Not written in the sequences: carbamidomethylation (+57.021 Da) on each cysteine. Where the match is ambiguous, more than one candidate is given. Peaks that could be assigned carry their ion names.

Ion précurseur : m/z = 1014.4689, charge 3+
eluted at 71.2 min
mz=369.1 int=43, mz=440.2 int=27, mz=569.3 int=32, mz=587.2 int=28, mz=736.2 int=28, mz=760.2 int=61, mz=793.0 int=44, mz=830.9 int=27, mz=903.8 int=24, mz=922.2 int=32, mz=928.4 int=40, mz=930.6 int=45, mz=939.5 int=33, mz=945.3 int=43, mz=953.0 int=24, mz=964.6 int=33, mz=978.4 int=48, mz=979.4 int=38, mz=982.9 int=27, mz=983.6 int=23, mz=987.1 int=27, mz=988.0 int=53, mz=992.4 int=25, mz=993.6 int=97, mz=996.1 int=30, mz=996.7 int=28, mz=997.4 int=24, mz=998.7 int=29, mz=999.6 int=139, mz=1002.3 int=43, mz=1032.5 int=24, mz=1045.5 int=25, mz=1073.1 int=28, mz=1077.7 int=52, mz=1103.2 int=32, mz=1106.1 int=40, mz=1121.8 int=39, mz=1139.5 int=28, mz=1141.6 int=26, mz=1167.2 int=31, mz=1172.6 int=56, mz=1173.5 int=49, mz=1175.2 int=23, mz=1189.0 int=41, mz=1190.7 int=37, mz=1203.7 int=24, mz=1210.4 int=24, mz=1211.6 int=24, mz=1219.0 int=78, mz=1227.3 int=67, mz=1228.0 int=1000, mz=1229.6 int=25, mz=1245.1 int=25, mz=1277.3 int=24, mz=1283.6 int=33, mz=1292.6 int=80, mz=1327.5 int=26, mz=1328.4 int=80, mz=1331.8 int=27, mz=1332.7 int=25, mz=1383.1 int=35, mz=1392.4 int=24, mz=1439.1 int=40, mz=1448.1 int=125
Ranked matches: no confident match
Measured neutral mass: 3040.385 Da

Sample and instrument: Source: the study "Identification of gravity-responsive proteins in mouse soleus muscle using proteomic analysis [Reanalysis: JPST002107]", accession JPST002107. The sample is from Mus musculus. Protease: trypsin. Precursors were fragmented using CID; instrument: LTQ Orbitrap Elite. Fragment tolerance: 0.5 m/z.